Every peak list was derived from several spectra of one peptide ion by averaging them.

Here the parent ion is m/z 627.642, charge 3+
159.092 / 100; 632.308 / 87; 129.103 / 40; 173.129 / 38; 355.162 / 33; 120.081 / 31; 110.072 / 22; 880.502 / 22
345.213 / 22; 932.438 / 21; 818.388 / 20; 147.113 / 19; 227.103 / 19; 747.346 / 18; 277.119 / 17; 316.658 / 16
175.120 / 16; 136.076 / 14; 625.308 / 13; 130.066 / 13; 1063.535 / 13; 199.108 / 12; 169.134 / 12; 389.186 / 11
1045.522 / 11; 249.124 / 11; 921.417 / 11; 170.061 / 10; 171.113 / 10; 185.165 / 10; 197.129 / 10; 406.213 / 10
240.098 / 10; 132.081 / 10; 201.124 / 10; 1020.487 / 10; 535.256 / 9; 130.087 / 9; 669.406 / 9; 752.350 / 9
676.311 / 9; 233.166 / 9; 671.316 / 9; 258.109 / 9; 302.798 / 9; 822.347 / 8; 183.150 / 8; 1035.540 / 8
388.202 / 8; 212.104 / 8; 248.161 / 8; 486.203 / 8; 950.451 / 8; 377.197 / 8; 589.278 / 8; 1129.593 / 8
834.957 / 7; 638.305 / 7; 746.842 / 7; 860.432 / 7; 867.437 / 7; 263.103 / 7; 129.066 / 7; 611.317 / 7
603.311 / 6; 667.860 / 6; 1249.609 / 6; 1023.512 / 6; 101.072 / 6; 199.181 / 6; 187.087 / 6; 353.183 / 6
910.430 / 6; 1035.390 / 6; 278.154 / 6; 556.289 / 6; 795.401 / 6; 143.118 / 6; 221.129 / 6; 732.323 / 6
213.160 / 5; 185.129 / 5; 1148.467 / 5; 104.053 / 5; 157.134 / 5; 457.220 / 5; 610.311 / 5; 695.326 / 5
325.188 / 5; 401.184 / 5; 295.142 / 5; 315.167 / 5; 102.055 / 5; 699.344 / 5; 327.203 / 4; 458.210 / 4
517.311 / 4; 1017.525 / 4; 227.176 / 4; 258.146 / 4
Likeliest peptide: SLNWHGGPTLWPEQMK
Reliability: firm, 99%
Other possibilities: nothing close
Mods: none
Calculated mass: 1879.9039 Da
Intensity explained: 56%
Bond coverage: 12 of 15
Stretches of unproven order: S1-L2, W4-H5, P8-T9
Fragment ions: y1 +K 147.113; y2 +M 278.154; y3 +Q 406.213; y4 +E 535.256; y5 +P 632.308; y5²⁺ 316.658; y6 +W 818.388; b2 +SL 201.124; b3 +N 315.167; b5 +WH 638.305; b6 +G 695.326; b7 +G 752.350; b9 +PT 950.451; b10 +L 1063.535; b11 +W 1249.609; b11²⁺ 625.308; y1-H2O 129.103; y1-NH3 130.087; y3-H2O 388.202; y3-NH3 389.186; y6-NH3²⁺ 401.184; y9-H2O²⁺ 556.289; b9-H2O 932.438; b10-H2O 1045.522; a2 173.129; a5 610.311; a10 1035.540; int(PT-CO) 171.113; int(PT) 199.108; int(GGP) 212.104; int(PE) 227.103; int(EQ-H2O) 240.098; int(EQ) 258.109; int(PEQ) 355.162; int(PEQM) 486.203; Q immonium 101.072; E immonium 102.055; M immonium 104.053; H immonium 110.072; W immonium 159.092

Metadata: The sample analysed here came from Escherichia coli. Frag. method: HCD.